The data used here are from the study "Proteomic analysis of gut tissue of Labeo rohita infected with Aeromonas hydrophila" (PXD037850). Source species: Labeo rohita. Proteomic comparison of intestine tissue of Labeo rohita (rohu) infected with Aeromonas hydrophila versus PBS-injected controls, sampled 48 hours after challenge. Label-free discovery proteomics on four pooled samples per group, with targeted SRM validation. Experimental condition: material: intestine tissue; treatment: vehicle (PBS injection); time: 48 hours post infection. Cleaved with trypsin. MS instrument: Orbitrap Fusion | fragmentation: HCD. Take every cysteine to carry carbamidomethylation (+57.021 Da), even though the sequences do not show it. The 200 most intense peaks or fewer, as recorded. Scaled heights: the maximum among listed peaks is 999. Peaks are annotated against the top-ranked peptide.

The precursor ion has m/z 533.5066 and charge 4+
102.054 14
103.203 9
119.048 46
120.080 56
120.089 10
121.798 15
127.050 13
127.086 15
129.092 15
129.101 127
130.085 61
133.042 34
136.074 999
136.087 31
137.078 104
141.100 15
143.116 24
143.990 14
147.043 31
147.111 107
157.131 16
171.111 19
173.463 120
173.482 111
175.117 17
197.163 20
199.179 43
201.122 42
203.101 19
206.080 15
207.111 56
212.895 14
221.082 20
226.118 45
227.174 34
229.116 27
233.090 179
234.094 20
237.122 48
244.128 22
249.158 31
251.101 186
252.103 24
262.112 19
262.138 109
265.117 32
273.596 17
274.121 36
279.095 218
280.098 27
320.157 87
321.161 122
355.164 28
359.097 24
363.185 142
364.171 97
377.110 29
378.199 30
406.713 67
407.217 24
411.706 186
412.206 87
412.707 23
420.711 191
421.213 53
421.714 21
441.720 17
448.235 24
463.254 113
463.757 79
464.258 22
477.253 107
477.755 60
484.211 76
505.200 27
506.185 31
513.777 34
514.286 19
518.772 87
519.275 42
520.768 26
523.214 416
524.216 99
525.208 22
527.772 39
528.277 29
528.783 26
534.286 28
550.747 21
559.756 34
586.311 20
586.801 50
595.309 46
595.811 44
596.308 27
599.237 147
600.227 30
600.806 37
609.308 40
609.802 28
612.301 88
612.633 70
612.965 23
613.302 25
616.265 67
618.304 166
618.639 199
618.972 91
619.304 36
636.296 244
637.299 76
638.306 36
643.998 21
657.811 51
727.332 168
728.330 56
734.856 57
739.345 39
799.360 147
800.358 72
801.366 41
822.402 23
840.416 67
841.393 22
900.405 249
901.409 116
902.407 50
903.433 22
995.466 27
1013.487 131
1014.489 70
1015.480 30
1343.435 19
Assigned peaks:
y1	147.111
y2	262.138
y3	363.185
y4	523.214
y4++	262.112
y5	636.296
y6	799.360
y7	900.405
y8	1013.487
y15+++	618.304
b2	279.095
b9++	559.756
y1-H2O	129.101
y1-NH3	130.085
y2-H2O	244.128
y4-H2O	505.200
y4-NH3	506.185
b9-H2O++	550.747
b11-H2O++	657.811
b12-H2O++	739.345
a2	251.101
internal LL-CO	199.179
internal LL	227.174
internal TY-CO	237.122
internal TY	265.117
internal LC	274.121
internal CTD-H2O	359.097
internal CTD	377.110
internal LTY	378.199
internal DPRD	484.211
internal PRDDD	599.237
internal PRDDDK	727.332
immonium C(cam)	133.042
immonium Y	136.074
immonium Y isotope	137.078
a2 isotope	252.103
b2 isotope	280.098
y4 isotope	524.216
y15+++ isotope	618.639
y15+++ 2nd isotope	618.972
y15+++ 3rd isotope	619.304
y5 isotope	637.299
y5 2nd isotope	638.306
internal PRDDDK isotope	728.330
y6 isotope	800.358
y6 2nd isotope	801.366
y7 isotope	901.409
y7 2nd isotope	902.407
y8 isotope	1014.489
Best candidate: YDPRDDDKLLTYLCTDK, confident
Modified residues: only the fixed ones
Chemical formula: C92H143N23O33S
Precursor mass error: +1.6 ppm
Explained intensity: 59%
Backbone bonds with an ion: 9 of 16
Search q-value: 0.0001
From protein: Phosphorylase b kinase regulatory subunit (ROHU_015029, A0A498NR97)
Location: 709-725
Taxon: Labeo rohita
Precursor neutral mass: 2129.997 Da
Residues the ladder does not order: Y1-D2, P3-L9